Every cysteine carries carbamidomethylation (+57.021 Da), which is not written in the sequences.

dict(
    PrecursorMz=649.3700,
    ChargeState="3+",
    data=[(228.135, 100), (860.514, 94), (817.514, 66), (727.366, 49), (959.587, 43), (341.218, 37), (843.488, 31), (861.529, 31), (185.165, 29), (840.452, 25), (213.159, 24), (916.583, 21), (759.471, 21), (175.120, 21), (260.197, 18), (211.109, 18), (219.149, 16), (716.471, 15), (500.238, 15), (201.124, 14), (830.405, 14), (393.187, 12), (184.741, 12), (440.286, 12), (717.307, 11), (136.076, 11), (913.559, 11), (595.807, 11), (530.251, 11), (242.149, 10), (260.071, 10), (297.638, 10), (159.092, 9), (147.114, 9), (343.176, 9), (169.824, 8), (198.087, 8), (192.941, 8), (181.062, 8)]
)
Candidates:
  VQLVGDDLFVTNTK[Carbamyl]ILK (prob. 0.90)
Elemental formula: C88H148N22O27
Calculated monoisotopic mass: 1945.0884 Da
Precursor error: -0.1 ppm
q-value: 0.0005
Taxon: Pseudomonas aeruginosa
Precursor neutral mass: 1945.088 Da
Assignments:
- 147.114: y1+
- 260.197: y2+
- 759.471: y6+
- 860.514: y7+
- 959.587: y8+
- 228.135: b2+
- 341.218: b3+
- 440.286: b4+
- 727.366: b7+
- 840.452: b8+
- 843.488: y7-NH3+
- 211.109: b2-NH3+
- 185.165: internal LV-CO
- 201.124: internal VT
- 213.159: internal LV
- 242.149: internal QL

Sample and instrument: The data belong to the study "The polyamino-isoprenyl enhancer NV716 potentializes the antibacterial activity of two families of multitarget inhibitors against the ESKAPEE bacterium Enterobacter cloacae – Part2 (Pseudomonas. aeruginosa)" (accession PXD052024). The sample comes from Pseudomonas aeruginosa BWHPSA046. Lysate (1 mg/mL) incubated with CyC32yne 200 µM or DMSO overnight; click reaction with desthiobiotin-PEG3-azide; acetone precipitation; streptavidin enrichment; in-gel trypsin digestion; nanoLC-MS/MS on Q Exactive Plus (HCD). Sample details: strain: PAO1; material: total cell lysate; extract: streptavidin enrichment of desthiobiotin-clicked proteins. Digest: trypsin. The experiment used Q Exactive Plus as its mass spectrometer. Fragment m/z values are singly charged equivalents where a charge could be assigned, and as recorded otherwise.